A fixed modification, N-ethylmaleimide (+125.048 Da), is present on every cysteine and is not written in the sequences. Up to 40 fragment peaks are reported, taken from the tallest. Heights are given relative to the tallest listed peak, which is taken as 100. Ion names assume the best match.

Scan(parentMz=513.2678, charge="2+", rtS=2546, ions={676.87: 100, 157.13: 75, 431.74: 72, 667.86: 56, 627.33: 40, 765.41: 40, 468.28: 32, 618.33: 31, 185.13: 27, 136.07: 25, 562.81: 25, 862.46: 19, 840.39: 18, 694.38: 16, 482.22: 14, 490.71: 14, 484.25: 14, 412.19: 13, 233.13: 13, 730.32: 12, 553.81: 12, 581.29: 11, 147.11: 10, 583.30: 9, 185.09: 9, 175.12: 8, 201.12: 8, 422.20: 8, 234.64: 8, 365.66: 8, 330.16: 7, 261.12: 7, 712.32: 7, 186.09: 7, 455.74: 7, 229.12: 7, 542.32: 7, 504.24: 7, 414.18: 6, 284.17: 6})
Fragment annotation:
136.07	immonium Y
147.11	y1+
233.13	a2+
261.12	b2+
431.74	y8++
482.22	y4+
581.29	y5+
694.38	y6+
765.41	y7+
862.46	y8+
Hits:
1. YPAIVYGDK (confident)
PTMs: none
Chemical formula: C49H72N10O14
Calculated monoisotopic mass: 1024.5229 Da
Explained intensity: 28%
Bonds covered: 6 of 8
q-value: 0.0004

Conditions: The study covers Yarrowia lipolytica and Rhodotorula toruloides. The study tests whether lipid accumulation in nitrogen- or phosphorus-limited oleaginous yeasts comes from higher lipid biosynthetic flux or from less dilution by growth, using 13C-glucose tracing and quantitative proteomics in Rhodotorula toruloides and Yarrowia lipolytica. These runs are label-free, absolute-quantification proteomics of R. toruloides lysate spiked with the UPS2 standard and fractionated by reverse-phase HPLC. Sample conditions: strain: IFO0880; material: cells; method: label-free data-dependent acquisition, Orbitrap Fusion Lumos. Protease: trypsin. The method of fragmentation was HCD.